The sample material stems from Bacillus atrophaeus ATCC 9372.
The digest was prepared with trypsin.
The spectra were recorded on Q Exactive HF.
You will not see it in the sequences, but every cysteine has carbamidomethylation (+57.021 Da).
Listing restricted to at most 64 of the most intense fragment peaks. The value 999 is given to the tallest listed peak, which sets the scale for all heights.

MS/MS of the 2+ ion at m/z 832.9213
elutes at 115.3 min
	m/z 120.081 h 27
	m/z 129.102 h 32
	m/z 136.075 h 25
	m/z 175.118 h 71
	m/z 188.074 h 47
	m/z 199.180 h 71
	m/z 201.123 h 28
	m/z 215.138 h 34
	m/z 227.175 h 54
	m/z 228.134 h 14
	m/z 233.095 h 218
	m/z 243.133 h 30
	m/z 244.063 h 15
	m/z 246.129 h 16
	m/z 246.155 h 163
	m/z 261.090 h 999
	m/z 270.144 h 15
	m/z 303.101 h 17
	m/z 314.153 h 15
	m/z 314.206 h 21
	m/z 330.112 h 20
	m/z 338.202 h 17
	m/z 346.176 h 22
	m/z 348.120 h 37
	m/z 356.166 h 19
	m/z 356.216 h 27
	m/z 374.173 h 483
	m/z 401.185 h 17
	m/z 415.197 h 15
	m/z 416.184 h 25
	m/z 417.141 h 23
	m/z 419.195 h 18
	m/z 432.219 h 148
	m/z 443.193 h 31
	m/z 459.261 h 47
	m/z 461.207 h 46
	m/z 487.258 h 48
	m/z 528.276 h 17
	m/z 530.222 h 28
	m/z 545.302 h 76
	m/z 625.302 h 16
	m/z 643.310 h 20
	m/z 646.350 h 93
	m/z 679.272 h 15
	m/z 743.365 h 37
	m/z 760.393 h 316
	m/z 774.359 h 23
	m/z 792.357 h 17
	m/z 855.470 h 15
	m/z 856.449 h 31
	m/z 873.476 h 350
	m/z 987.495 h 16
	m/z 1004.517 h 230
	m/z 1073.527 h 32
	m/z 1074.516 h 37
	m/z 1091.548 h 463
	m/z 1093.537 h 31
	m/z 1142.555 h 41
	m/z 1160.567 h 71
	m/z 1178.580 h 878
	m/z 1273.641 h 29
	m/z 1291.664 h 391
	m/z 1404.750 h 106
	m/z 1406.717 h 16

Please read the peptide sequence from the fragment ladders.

Precursor record: m/z 832.9213 | charge 2+ | neutral mass 1663.828 Da.

y ions: C-terminus first, starting mass water plus a proton (19.018):
y1 175.118: +156.100 = R
y2 246.155: +71.037 = A
y ion 432.219: +186.064 = a gap (could be W, or A + D, or E + G, in either order)
y ion 545.302: +113.083 = L/I
y ion 646.350: +101.048 = T
y ion 760.393: +114.043 = N
y ion 873.476: +113.083 = L/I
y ion 1004.517: +131.041 = M
y ion 1091.548: +87.031 = S
y ion 1178.580: +87.032 = S
y ion 1291.664: +113.084 = L/I
y ion 1404.750: +113.086 = L/I
From the last y ion up to MH+: 260.09 = a gap (could be E + M, in either order)

Reading from the N-terminal end, the b series starts at a proton (1.007):
b2 261.090: +260.083 = a gap (could be E + M, in either order)
b3 374.173: +113.083 = L/I
b4 487.258: +113.085 = L/I
b ion 792.357: +305.099 = a gap that this step does not resolve

Putting the steps together: <gap 260.083>LLSSMLNTL<gap 186.064>AR. This is not a full sequence. Leu and Ile weigh the same, so both are written L.

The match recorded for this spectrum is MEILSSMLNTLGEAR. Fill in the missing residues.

Gap 260.083 -> ME (260.083)
Gap 186.064 -> GE (186.064)
Its calculated mass is 1663.827 Da, and the precursor gives 1663.828.

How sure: 99%
Assignments: 175.118 is y1; 199.180 is internal IL-CO; 201.123 is internal LS; 215.138 is internal TL; 227.175 is internal IL; 228.134 is internal LN; 233.095 is a2; 243.133 is internal EI; 246.155 is y2; 261.090 is b2; 314.206 is internal ILS; 346.176 is a3; 356.166 is b3-H2O; 356.216 is internal EIL; 374.173 is b3; 419.195 is internal LSSM; 432.219 is y4; 459.261 is a4; 487.258 is b4; 528.276 is y5-NH3; 545.302 is y5; 643.310 is b6-H2O; 646.350 is y6; 743.365 is y7-NH3; 760.393 is y7; 792.357 is b7; 855.470 is y8-H2O; 856.449 is y8-NH3; 873.476 is y8; 987.495 is y9-NH3; 1004.517 is y9; 1074.516 is y10-NH3; 1091.548 is y10; 1160.567 is y11-H2O; 1178.580 is y11; 1291.664 is y12; 1404.750 is y13